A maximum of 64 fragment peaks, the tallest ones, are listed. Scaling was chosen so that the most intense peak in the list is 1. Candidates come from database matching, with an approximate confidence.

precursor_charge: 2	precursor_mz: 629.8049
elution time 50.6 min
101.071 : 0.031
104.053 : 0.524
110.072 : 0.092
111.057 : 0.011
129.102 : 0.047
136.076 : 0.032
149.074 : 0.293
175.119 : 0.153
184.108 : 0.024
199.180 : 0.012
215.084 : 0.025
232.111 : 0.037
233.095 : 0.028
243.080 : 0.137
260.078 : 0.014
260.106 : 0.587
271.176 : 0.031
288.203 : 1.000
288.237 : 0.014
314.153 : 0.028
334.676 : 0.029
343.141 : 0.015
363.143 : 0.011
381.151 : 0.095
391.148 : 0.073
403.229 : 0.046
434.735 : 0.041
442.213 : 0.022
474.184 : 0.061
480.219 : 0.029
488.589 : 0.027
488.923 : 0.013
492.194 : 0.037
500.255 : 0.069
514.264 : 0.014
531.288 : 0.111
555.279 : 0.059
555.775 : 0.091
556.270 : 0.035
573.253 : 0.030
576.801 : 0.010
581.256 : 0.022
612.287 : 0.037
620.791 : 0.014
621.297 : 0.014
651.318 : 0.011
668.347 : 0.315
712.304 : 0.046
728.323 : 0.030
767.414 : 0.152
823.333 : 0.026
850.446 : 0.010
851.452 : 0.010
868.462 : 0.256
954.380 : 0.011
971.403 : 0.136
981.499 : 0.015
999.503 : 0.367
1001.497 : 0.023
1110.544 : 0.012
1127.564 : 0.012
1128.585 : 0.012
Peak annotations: {"175.119": "y1 +R", "288.203": "y2 +I", "403.229": "y3 +D", "531.288": "y4 +Q", "668.347": "y5 +H", "334.676": "y5++", "767.414": "y6 +V", "868.462": "y7 +T", "434.735": "y7++", "999.503": "y8 +M", "500.255": "y8++", "1127.564": "y9 +Q", "260.106": "b2 +MQ", "391.148": "b3 +M", "492.194": "b4 +T", "728.323": "b6 +VH", "971.403": "b8 +QD", "271.176": "y2-NH3", "514.264": "y4-NH3", "651.318": "y5-NH3", "850.446": "y7-H2O", "981.499": "y8-H2O", "1110.544": "y9-NH3", "555.279": "y9-H2O++", "555.775": "y9-NH3++", "243.080": "b2-NH3", "474.184": "b4-H2O", "573.253": "b5-H2O", "954.380": "b8-NH3", "232.111": "a2", "621.297": "precursor-NH3++", "215.084": "MT-H2O internal", "233.095": "MT internal", "381.151": "HQD internal", "480.219": "VHQD internal", "101.071": "imm. Q", "104.053": "imm. M", "110.072": "imm. H", "851.452": "y7-H2O isotope"}
Possible identities:
* MQMTVHQDIR - 99%
Theoretical neutral mass: 1257.5958 Da; Intensity explained: 86%; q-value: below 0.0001; Neutral mass: 1257.595 Da

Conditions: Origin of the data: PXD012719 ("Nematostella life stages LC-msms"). The sample derives from Nematostella vectensis. The digestion used trypsin. Instrument: Q Exactive (fragmentation by HCD).